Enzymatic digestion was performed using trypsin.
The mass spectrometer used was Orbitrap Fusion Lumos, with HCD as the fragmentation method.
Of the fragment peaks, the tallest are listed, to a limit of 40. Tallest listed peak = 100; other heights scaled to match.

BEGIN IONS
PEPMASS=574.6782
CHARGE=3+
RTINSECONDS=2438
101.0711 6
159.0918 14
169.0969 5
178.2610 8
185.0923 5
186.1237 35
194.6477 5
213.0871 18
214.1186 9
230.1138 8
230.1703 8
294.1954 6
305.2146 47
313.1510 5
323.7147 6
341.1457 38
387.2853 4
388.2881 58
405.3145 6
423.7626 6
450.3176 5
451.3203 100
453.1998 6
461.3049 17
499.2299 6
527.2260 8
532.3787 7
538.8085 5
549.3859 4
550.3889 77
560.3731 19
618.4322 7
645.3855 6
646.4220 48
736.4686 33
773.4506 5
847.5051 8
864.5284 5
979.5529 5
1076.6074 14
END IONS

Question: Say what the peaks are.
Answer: 451.32 y1, 550.39 y2, 736.47 y3, 864.53 y4, 979.55 y5, 1076.61 y6, 538.81 y6++, 214.12 b2, 646.42 b3, 323.71 b3++, 532.38 y2-H2O, 847.51 y4-NH3, 186.12 a2, 618.43 a3, 185.09 internal PD-CO, 213.09 internal PD, 341.15 internal PDQ, 527.23 internal PDQW, 645.39 internal K[TMTpro]PD, 773.45 internal K[TMTpro]PDQ, 101.07 imm. Q, 159.09 imm. W, 305.21 cleaved tag

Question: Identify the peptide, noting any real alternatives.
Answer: NVK[TMTpro]PDQWVK[TMTpro] (0.99)

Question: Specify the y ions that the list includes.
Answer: y1, y2, y3, y4, y5 and y6.

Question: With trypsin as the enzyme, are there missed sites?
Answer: The peptide contains none.